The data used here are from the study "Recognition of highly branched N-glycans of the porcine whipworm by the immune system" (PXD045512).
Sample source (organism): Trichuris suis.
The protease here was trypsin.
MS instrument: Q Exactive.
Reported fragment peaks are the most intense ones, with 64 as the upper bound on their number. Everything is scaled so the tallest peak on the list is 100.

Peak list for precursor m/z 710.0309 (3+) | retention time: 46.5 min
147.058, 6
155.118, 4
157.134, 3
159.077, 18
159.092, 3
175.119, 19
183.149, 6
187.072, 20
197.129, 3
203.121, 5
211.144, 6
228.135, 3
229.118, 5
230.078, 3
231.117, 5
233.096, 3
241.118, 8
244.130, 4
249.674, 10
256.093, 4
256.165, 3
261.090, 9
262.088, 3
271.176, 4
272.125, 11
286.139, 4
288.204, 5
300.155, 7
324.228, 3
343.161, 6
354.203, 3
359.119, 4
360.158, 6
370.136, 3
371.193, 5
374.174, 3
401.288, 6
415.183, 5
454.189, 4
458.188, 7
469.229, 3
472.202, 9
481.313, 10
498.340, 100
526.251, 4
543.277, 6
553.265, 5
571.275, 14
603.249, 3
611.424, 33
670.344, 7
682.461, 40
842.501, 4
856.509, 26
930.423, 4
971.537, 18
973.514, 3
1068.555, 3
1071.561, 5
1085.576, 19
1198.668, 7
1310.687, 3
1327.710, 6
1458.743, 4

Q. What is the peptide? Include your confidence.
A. DALDGVVMELNDC[Propionamide]ALPLLR 90%

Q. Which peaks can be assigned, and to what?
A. 175.119 (y(1)); 288.204 (y(2)); 401.288 (y(3)); 498.340 (y(4)); 249.674 (y(4)^2); 611.424 (y(5)); 682.461 (y(6)); 856.509 (y(7)); 971.537 (y(8)); 1085.576 (y(9)); 1198.668 (y(10)); 1327.710 (y(11)); 1458.743 (y(12)); 187.072 (b(2)); 300.155 (b(3)); 415.183 (b(4)); 472.202 (b(5)); 571.275 (b(6)); 670.344 (b(7)); 930.423 (b(9)); 271.176 (y(2)-NH3); 481.313 (y(4)-NH3); 1068.555 (y(9)-NH3); 1310.687 (y(11)-NH3); 454.189 (b(5)-H2O); 553.265 (b(6)-H2O); 159.077 (a(2)); 543.277 (a(6)); 183.149 (internal-LP-CO); 203.121 (internal-VM-CO); 211.144 (internal-LP); 228.135 (internal-LN); 229.118 (internal-LD); 230.078 (internal-ND); 231.117 (internal-VM); 233.096 (internal-ME-CO); 256.165 (internal-GVV); 261.090 (internal-ME); 272.125 (internal-DGV); 286.139 (internal-LDG); 324.228 (internal-LPL); 343.161 (internal-LND); 360.158 (internal-VME); 371.193 (internal-DGVV); 374.174 (internal-MEL)

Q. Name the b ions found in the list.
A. b2, b3, b4, b5, b6, b7 and b9.

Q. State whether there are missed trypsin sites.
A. No, none.

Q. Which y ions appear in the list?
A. y1, y2, y3, y4, y5, y6, y7, y8, y9, y10, y11 and y12.

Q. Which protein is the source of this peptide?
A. Malate dehydrogenase (M513_08209, A0A085N797), residues 48 to 66.